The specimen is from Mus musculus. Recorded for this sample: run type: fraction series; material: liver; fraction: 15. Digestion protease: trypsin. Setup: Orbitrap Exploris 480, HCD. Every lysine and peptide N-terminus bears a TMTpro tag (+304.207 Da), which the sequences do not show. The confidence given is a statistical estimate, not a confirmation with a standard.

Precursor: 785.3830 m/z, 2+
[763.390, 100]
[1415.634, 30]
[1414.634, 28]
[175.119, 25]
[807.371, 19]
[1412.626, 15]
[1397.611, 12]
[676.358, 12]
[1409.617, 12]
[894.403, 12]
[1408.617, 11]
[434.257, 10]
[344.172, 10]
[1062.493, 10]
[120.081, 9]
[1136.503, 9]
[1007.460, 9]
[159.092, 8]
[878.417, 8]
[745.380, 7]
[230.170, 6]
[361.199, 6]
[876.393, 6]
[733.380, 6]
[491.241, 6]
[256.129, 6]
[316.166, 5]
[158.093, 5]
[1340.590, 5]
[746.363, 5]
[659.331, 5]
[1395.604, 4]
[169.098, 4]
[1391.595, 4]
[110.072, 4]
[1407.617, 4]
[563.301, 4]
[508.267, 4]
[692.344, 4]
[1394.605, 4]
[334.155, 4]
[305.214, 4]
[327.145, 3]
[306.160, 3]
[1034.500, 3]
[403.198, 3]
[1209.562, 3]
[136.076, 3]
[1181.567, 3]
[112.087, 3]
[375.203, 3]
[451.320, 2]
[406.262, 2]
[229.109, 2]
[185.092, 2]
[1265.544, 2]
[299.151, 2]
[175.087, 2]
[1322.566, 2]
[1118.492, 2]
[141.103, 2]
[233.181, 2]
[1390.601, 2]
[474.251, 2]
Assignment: EEEDSPAFWR
Estimated probability: 99%
PTMs: only the fixed ones
Formula: C64[13C]7H101N15[15N]2O23
Theoretical neutral mass: 1568.7432 Da
Precursor mass error: +5.3 ppm
Share of listed intensity explained: 66%
Backbone bonds with an ion: 8 of 9
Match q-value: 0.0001
Protein match: Bis(5'-adenosyl)-triphosphatase (Fhit, O89106)
Location: 123-132
Protein's organism: Mus musculus
Precursor neutral mass: 1568.751 Da
Marked peaks: {"y1 +R": 175.119, "y2 +W": 361.199, "y3 +F": 508.267, "y5 +PA": 676.358, "y6 +S": 763.390, "y7 +D": 878.417, "y8 +E": 1007.460, "y9 +E": 1136.503, "b1 +E": 434.257, "b2 +E": 563.301, "b3 +E": 692.344, "b4 +D": 807.371, "b5 +S": 894.403, "b7 +PA": 1062.493, "b8 +F": 1209.562, "y1-NH3": 158.093, "y2-NH3": 344.172, "y3-NH3": 491.241, "y5-NH3": 659.331, "y6-H2O": 745.380, "y6-NH3": 746.363, "y9-H2O": 1118.492, "b5-H2O": 876.393, "a1": 406.262, "a7": 1034.500, "a8": 1181.567, "internal PA-CO": 141.103, "internal PA": 169.098, "internal SP": 185.092, "internal SPA": 256.129, "internal FW-CO": 306.160, "internal PAF": 316.166, "internal FW": 334.155, "internal SPAF": 403.198, "immonium R-NH3": 112.087, "immonium F": 120.081, "immonium W": 159.092, "intact tag": 305.214}